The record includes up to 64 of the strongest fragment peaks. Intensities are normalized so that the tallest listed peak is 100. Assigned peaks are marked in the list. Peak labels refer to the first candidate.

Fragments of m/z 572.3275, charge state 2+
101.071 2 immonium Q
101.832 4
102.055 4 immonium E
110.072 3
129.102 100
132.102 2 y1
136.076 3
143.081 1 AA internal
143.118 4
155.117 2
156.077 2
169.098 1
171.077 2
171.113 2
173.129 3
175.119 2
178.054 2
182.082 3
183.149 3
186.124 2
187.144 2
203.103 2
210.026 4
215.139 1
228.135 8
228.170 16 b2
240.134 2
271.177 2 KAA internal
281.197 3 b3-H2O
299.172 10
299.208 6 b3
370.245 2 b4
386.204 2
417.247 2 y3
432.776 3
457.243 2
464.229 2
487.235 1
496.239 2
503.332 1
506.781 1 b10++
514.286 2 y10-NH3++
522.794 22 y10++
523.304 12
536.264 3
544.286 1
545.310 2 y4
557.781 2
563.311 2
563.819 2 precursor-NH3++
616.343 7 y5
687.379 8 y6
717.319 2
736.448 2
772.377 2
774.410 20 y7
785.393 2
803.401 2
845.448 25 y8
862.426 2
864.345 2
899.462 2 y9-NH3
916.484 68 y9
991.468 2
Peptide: VKAASAAQREL, near certain, 99%
Mods: none
Elemental formula: C48H86N16O16
Theoretical neutral mass: 1142.6408 Da
Precursor error: -0.3 ppm
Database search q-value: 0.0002
Protein's organism: Homo sapiens
Order not shown by the fragments: R9-E10

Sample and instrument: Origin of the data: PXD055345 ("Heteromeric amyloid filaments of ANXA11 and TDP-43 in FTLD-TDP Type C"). The sample under study is from Homo sapiens. Sample conditions: material: prefrontal cortex, sarkosyl-insoluble filament extract; clinical group: FTLD-TDP type C; extract: sarkosyl-insoluble, chymotrypsin digest; fraction: 1. Digestion protease: chymotrypsin. The measurements used Q Exactive Plus as the mass spectrometer and HCD for fragmentation.